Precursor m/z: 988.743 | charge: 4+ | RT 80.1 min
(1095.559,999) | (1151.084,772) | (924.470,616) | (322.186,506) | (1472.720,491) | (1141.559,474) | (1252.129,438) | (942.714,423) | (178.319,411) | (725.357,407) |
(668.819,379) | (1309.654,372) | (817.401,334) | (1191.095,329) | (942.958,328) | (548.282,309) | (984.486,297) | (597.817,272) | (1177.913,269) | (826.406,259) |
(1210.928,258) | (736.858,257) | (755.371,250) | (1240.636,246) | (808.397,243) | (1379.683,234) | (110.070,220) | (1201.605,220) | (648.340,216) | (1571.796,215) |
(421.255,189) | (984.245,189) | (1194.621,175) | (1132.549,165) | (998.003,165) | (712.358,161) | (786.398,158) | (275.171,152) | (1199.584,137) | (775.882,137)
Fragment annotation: 275.17 [y2 +QK], 648.34 [y5 +LME], 1095.56 [y9], 548.28 [y9 2+], 1194.62 [y10 +V], 597.82 [y10 2+], 1309.65 [y11 +D], 1472.72 [y12 +Y], 736.86 [y12 2+], 1571.80 [y13 +V], 786.40 [y13 2+], 1151.08 [y20 2+], 1201.61 [y21 2+ +T], 1252.13 [y22 2+ +T], 1177.91 [y31 3+], 1210.93 [y32 3+ +V], 942.71 [y33 4+ +H], 322.19 [b3 +LAH], 421.26 [b4 +V], 1199.58 [b11], 668.82 [b12 2+ +H], 725.36 [b13 2+ +L], 775.88 [b14 2+ +T], 826.41 [b15 2+ +T], 924.47 [b17 2+ +PV], 998.00 [b18 2+ +F], 1141.56 [b21 2+ +GTE], 1191.10 [b22 2+ +V], 1240.64 [b23 2+ +V], 1379.68 [b25 2+ +YD], 817.40 [b15-H2O 2+], 1132.55 [b21-H2O 2+], 984.25 [precursor-H2O 4+], 984.49 [precursor-NH3 4+], 110.07 [imm H], 942.96 [y33 4+ isotope]
Peptide candidates:
- LAHVNAEEAYTHLTTPVFGTEVVYDVPNHVLMEQK (0.99)
Modifications: none
Molecular formula: C178H271N45O55S
Calculated monoisotopic mass: 3950.9513 Da
Intensity explained: 92%
Backbone bonds with an ion: 18 of 34
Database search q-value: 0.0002
Order taken from the database: L1-A2, N5-T11, P16-V17, G19-E21, P27-V30, L31-E33, Q34-K35

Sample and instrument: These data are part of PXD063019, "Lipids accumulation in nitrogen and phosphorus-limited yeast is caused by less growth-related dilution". The study covers Yarrowia lipolytica and Rhodotorula toruloides. The peptides result from digestion with trypsin. Method used for fragmentation: HCD.